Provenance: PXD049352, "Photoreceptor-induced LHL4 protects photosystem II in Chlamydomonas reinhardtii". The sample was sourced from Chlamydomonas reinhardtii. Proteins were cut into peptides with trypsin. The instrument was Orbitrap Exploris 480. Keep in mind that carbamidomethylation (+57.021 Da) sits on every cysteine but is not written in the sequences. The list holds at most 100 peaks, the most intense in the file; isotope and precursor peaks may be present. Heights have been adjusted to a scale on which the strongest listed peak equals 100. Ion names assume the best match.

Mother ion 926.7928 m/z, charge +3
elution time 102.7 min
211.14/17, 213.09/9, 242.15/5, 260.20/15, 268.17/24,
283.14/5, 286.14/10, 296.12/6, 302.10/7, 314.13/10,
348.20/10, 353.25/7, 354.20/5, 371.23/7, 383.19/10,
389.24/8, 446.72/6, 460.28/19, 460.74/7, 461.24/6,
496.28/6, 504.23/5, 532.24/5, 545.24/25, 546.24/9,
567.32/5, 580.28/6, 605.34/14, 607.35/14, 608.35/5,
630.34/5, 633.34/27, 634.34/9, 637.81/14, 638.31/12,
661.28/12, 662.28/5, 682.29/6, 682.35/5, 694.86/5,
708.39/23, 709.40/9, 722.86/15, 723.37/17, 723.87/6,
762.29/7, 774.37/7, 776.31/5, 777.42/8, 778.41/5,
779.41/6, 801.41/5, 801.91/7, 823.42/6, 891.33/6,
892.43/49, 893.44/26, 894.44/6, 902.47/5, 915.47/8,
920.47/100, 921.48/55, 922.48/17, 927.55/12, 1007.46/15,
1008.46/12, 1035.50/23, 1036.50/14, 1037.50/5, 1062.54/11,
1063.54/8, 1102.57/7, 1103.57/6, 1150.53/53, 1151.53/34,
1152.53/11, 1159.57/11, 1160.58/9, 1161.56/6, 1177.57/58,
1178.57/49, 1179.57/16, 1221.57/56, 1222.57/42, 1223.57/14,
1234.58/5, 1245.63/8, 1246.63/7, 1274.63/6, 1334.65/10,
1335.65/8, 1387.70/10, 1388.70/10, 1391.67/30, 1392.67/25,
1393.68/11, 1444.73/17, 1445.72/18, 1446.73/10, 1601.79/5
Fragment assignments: internal-PL at 211.14, internal-DP at 213.09, internal-GLA at 242.15, y(2) at 260.20, internal-PLG at 268.17, internal-PGGA at 283.14, b(3) at 286.14, internal-PDT-H2O at 296.12, internal-ADD at 302.10, internal-PDT at 314.13, internal-PLH at 348.20, y(3)-H2O at 371.23, b(4) at 383.19, y(3) at 389.24, y(4) at 460.28, y(8)^2 at 460.74, internal-FAEL at 461.24, b(5) at 496.28, internal-PDTFA at 532.24, internal-PGGAFD at 545.24, internal-PGGAFD+i at 546.24, internal-PLGLAD at 567.32, b(12)-H2O^2 at 580.28, a(6) at 605.34, y(5) at 607.35, y(5)+i at 608.35, b(6) at 633.34, b(6)+i at 634.34, b(13)^2 at 637.81, b(13)^2+i at 638.31, internal-PDTFAE at 661.28, internal-PDTFAE+i at 662.28, y(6) at 708.39, y(6)+i at 709.40, b(15)^2 at 722.86, b(15)^2+i at 723.37, b(15)^2+2i at 723.87, b(16)^2 at 779.41, y(15)^2 at 801.41, y(15)^2+i at 801.91, y(7) at 823.42, y(8)-H2O at 902.47, b(10) at 915.47, y(8) at 920.47, y(8)+i at 921.48, y(8)+2i at 922.48, y(9) at 1035.50, y(9)+i at 1036.50, y(9)+2i at 1037.50, b(11) at 1062.54, b(11)+i at 1063.54, y(10) at 1150.53, y(10)+i at 1151.53, y(10)+2i at 1152.53, b(12) at 1177.57, b(12)+i at 1178.57, b(12)+2i at 1179.57, y(11) at 1221.57, y(11)+i at 1222.57, y(11)+2i at 1223.57, b(13) at 1274.63, y(12) at 1334.65, y(12)+i at 1335.65, b(14) at 1387.70, b(14)+i at 1388.70, y(13) at 1391.67, y(13)+i at 1392.67, y(13)+2i at 1393.68, b(15) at 1444.73, b(15)+i at 1445.72, b(15)+2i at 1446.73
Plausible peptides:
1. GLDPLHPGGAFDPLGLADDPDTFAELK	0.99
Molecular formula: C126H188N30O41; Calculated monoisotopic mass: 2777.3548 Da; Mass error: +0.6 ppm; Matched intensity: 82%; Bonds covered: 20 of 26; Observed mass: 2777.357 Da